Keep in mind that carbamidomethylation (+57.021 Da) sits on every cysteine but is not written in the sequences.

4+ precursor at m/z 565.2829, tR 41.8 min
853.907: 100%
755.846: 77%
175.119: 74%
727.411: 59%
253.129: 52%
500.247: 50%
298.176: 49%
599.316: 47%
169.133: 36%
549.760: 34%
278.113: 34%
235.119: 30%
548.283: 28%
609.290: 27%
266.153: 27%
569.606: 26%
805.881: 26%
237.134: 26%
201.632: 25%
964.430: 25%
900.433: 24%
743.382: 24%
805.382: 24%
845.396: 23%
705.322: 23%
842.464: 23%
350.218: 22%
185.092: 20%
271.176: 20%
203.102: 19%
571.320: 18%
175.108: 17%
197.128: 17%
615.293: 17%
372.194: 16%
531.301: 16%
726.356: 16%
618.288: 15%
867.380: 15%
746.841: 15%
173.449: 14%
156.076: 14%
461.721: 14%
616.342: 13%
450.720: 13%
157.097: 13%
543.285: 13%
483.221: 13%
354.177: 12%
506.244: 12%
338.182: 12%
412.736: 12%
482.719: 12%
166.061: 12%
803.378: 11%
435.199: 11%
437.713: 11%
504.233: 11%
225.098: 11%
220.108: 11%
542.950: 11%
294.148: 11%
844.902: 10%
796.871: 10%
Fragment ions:
- y1 +R, 175.12
- y3++ +AR, 201.63
- y4 +E, 531.30
- y4++, 266.15
- y6 +PD, 743.38
- y6++, 372.19
- y7++ +M, 437.71
- y8++ +H, 506.24
- y9++ +S, 549.76
- y10++ +H, 618.29
- y12++ +SS, 705.32
- y13++ +T, 755.85
- y13+++, 504.23
- y14++ +V, 805.38
- y15++ +P, 853.91
- y15+++, 569.61
- y16+++ +H, 615.29
- b2 +TT, 203.10
- y6-NH3, 726.36
- y10-H2O++, 609.29
- y13-H2O++, 746.84
- y14-NH3++, 796.87
- y15-H2O++, 844.90
- y15-NH3++, 845.40
- b2-H2O, 185.09
- b3-H2O, 298.18
- a2, 175.11
- internal-PV-CO, 169.13
- internal-PV, 197.13
- internal-SH, 225.10
- internal-HP, 235.12
- internal-VH, 237.13
- internal-LVH, 350.22
- y14++ 13C, 805.88
Peptide call: TTLVHPVTSSHSHMPDEARR
Confidence in the match: high, 99%
Could also be: none found
PTMs: none | Order not shown by the fragments: L3-V4, P15-D16, A18-R19
Further peaks fit a co-eluting peptide: VRDEVKPTDDELM[Oxidation]K, 3+, precursor 564.28. Ions: y2 294.15, b4 500.25, b5 599.32, b6 727.41, y7 867.38, y8 964.43

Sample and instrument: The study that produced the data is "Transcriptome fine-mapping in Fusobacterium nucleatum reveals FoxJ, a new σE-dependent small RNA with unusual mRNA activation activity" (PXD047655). The sample was sourced from Fusobacterium nucleatum subsp. nucleatum ATCC 23726. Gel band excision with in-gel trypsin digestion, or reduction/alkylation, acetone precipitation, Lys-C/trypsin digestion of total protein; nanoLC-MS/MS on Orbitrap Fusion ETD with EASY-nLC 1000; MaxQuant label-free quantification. Conditions of this sample: strain: ATCC 23726; material: cells; genome: NZ_CP028109.1. The sample was digested using trypsin. These are HCD spectra acquired on Orbitrap Fusion.